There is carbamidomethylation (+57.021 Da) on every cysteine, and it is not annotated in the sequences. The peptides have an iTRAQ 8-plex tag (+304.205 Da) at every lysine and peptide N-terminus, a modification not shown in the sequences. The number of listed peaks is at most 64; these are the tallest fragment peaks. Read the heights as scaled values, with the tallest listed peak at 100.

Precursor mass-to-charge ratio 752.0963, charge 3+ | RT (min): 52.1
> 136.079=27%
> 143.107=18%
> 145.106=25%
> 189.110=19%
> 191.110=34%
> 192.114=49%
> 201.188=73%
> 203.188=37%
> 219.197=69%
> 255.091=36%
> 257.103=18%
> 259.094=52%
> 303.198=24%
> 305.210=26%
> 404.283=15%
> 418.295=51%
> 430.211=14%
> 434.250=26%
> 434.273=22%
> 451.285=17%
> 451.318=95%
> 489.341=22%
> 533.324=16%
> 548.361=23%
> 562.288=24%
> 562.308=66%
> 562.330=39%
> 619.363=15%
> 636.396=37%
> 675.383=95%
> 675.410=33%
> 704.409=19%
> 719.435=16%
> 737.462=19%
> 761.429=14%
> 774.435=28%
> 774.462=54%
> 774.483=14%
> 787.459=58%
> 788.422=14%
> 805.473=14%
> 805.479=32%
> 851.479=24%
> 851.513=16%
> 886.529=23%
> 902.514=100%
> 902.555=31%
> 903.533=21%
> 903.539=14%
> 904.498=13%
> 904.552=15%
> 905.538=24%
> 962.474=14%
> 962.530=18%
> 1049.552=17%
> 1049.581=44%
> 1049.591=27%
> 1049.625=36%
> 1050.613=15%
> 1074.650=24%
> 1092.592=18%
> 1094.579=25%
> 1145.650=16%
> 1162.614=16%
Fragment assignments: 305.210 is intact tag | 434.250 is b1 | 451.318 is y1 | 562.308 is b2 | 619.363 is y3-NH3 | 636.396 is y3 | 675.410 is b3 | 719.435 is y4-H2O | 774.462 is b4 | 851.479 is y5 | 902.514 is b5 | 962.530 is y6-NH3 | 1049.591 is b6 | 1145.650 is b7-NH3
Likeliest peptide: EQIVQFILQNTGQK (99%)
Modified residues: only the fixed ones; Molecular formula: C87[13C]14H168N26[15N]2O29; Share of listed intensity explained: 28%; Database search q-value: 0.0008; Species: Arachis hypogaea; Measured neutral mass: 2253.267 Da; Order not fixed by the main ion series: I7-Q9, N10-T11, G12-Q13

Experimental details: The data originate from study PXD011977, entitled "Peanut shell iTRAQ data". The sample was obtained from Arachis hypogaea. Sample details: run type: fraction series; material: shell; extract: high-pH reversed-phase peptide fraction; itraq channels: mixed treatment conditions. Proteins were subjected to digestion with trypsin. Instrument of acquisition: TripleTOF 5600.